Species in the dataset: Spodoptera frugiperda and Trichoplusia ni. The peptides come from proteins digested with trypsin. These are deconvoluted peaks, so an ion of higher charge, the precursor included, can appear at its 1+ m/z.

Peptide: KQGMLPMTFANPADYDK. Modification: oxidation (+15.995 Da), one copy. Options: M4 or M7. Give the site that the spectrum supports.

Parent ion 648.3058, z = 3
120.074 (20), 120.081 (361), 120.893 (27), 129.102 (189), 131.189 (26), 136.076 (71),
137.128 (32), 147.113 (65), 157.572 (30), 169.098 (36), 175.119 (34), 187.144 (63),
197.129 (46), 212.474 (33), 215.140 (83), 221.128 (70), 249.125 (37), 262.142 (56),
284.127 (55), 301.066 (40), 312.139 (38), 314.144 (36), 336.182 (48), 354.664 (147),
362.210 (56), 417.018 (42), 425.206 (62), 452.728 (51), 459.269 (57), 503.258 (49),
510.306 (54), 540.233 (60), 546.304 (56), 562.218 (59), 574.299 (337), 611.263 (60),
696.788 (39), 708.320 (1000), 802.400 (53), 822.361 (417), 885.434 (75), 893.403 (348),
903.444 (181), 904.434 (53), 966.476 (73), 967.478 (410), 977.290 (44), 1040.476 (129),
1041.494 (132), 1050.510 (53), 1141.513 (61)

M4 carries the modification: KQGM[Oxidation]LPMTFANPADYDK. Checked against b6++ at 336.182 and b5+ at 574.299: M4 fits, no fit for M7.

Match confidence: very high, 99%
Annotation: 120.081 (b2-H2O++), 129.102 (y1-H2O+), 136.076 (imm(Y)), 147.113 (y1+), 169.098 (internal PA), 221.128 (internal TF-CO), 249.125 (internal TF), 262.142 (y2+), 284.127 (internal PAD), 336.182 (b6++), 354.664 (y6++), 425.206 (y3+), 510.306 (b5-CH4SO+), 540.233 (y4+), 562.218 (internal PADYD), 574.299 (b5+), 611.263 (y5+), 708.320 (y6+), 802.400 (b7+), 822.361 (y7+), 885.434 (b8-H2O+), 893.403 (y8+), 903.444 (b8+), 1040.476 (y9+), 1050.510 (b9+), 1141.513 (y10+)